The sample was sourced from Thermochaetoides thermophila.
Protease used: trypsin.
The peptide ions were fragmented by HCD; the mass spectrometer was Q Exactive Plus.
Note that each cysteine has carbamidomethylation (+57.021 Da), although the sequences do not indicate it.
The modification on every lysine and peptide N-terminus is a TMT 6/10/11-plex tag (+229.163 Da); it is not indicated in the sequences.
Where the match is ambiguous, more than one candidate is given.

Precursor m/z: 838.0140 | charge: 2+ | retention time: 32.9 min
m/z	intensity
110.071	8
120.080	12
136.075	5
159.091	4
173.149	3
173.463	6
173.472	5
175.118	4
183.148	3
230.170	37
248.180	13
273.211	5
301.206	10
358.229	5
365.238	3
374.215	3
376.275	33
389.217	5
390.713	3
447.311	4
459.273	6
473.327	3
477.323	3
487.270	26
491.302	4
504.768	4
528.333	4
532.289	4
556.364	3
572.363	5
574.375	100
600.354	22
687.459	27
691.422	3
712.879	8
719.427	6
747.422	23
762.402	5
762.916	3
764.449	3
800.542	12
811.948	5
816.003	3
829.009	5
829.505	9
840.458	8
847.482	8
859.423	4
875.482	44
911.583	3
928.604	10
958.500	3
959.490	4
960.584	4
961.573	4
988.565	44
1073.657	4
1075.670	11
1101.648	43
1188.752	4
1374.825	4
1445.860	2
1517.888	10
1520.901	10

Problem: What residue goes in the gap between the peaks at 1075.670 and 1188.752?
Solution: The two peaks differ by 113.082; this matches leucine or isoleucine (L/I), residue mass 113.084.

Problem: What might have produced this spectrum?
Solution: AGELFQLLPTK
Posterior probability: 0.99

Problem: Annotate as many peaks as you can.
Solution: 120.080 is imm. F, 230.170 is cleaved tag, 273.211 is a1, 301.206 is b1, 358.229 is b2, 376.275 is y1, 389.217 is internal LFQ, 459.273 is a3, 477.323 is y2, 487.270 is b3, 556.364 is y3-H2O, 572.363 is a4, 574.375 is y3, 600.354 is b4, 687.459 is y4, 719.427 is a5, 747.422 is b5, 800.542 is y5, 829.009 is parent-H2O 2+, 829.505 is parent-NH3 2+, 847.482 is a6, 875.482 is b6, 911.583 is y6-NH3, 928.604 is y6, 988.565 is b7, 1073.657 is a8, 1075.670 is y7, 1101.648 is b8, 1188.752 is y8, 1374.825 is y10